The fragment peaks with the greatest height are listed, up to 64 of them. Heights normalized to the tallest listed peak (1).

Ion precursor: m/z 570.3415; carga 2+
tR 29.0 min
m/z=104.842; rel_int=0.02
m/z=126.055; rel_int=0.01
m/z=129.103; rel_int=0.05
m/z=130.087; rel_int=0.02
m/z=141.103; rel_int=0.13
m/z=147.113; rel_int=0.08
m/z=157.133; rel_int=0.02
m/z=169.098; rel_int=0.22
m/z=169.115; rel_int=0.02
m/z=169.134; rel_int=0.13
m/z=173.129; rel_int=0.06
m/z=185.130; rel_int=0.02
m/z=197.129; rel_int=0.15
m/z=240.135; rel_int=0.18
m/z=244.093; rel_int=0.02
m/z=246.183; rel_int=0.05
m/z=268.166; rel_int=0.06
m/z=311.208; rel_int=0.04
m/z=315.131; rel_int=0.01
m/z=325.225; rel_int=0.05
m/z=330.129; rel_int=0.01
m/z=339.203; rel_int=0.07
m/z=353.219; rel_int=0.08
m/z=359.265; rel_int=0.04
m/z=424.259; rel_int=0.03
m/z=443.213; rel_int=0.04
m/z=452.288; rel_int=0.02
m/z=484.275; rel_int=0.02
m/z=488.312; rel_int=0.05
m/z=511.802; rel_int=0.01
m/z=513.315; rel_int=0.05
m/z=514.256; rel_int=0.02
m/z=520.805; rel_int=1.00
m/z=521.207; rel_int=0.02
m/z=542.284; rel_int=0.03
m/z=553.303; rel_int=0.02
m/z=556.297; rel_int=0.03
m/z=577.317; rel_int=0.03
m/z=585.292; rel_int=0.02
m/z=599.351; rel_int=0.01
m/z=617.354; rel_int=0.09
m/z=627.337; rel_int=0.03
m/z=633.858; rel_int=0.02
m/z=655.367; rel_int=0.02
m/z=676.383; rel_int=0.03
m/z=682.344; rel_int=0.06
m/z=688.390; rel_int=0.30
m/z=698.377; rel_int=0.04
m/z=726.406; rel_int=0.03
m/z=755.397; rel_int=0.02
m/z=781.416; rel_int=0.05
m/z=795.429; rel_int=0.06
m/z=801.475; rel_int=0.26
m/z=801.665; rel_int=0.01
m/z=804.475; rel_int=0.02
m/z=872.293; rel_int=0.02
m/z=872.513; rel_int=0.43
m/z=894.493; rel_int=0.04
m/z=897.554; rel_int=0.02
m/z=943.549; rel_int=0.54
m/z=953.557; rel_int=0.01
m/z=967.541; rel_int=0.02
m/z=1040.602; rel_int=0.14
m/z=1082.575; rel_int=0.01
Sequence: VPAALAEELVK
Confidence in the match: 99%
Runners-up: none
Elemental formula: C52H90N12O16 | Monoisotopic mass: 1138.6598 Da | Mass error: +7.6 ppm | Explained intensity: 84% | Protein: Elongation factor G (fusA, Q72CI3) | Organism: Nitratidesulfovibrio vulgaris | Neutral mass: 1138.668 Da | Order not fixed by the main ion series: none
What each peak is: 520.805 = y10++, 943.549 = y9+, 872.513 = y8+, 688.390 = y6+, 801.475 = y7+, 169.098 = int. PA, 240.135 = int. PAA, 197.129 = b2+, 1040.602 = y10+, 169.134 = a2+, 141.103 = int. PA-CO, 617.354 = y5+, 147.113 = y1+, 353.219 = int. PAAL, 339.203 = b4+, 268.166 = b3+, 781.416 = b8+, 129.103 = y1-H2O+, 488.312 = y4+, 246.183 = y2+, 359.265 = y3+, 894.493 = b9+, 443.213 = int. LAEE, 311.208 = a4+, 424.259 = int. PAALA, 130.087 = y1-NH3+, 452.288 = b5+, 185.130 = int. AL, 553.303 = int. PAALAE, 157.133 = int. AL-CO, 330.129 = int. AEE, 511.802 = y10-H2O++

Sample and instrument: The study's record names Nitratidesulfovibrio vulgaris str. Hildenborough and Methanococcus maripaludis S2. Conditions of this sample: material: whole cells; medium: CCMA medium, anaerobic, 37 °C; time: stationary phase. The proteins underwent trypsin digestion. MS2 spectra: HCD, acquired on Orbitrap Exploris 480.